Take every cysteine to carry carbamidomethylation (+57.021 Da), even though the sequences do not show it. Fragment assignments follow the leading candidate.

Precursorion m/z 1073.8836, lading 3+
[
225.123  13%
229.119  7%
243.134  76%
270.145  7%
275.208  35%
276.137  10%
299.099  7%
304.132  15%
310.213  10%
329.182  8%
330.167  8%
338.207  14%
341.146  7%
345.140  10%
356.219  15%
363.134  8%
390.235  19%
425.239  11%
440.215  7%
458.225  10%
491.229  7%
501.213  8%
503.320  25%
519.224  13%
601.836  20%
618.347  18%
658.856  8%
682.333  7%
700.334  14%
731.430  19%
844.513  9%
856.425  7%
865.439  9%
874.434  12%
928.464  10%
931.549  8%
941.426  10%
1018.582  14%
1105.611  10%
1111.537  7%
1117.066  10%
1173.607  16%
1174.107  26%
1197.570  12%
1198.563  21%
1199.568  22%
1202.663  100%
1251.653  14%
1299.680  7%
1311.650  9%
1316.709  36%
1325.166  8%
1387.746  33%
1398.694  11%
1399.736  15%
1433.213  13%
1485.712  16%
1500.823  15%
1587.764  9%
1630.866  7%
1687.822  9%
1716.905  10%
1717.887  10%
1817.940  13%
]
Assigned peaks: 1202.663 is y11, 243.134 is b2, 1316.709 is y12, 275.208 is y2, 1387.746 is y13, 1174.107 is y22²⁺ isotope, 503.320 is y4, 1199.568 is b11-NH3, 601.836 is y11²⁺, 731.430 is y6, 390.235 is y3, 618.347 is y5, 1173.607 is y22²⁺, 304.132 is internal M(ox)GV, 1500.823 is y14, 356.219 is b3, 1251.653 is y24²⁺, 338.207 is b3-H2O, 1018.582 is y9, 700.334 is b6-H2O, 225.123 is b2-H2O, 1817.940 is y17, 874.434 is b8, 425.239 is b4-H2O, 1105.611 is y10, 1716.905 is y16, 1117.066 is y21²⁺, 844.513 is y7, 1325.166 is y25²⁺, 931.549 is y8, 329.182 is internal ISQ, 330.167 is internal SEL, 658.856 is y12²⁺, 363.134 is internal SQM(ox), 856.425 is b8-H2O, 1299.680 is y12-NH3, 229.119 is internal LD
First choice: ELISQM(ox)GVINDSVTSELANPSSSILDIDKK
Estimated confidence: confident
Modified residues: oxidation on M6 | Precursor mass error: +1.9 ppm | Bond coverage: 21 of 29 | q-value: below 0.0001

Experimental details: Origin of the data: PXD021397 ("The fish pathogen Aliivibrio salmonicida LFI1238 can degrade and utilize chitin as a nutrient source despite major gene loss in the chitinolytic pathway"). The sample was prepared from Aliivibrio salmonicida LFI1238. Sample details: strain: LFI1238; medium: minimal medium with 1% beta-chitin as sole carbon source; time: mid-exponential phase. Digestion: trypsin. Mass spectrometer Q Exactive, fragmentation HCD.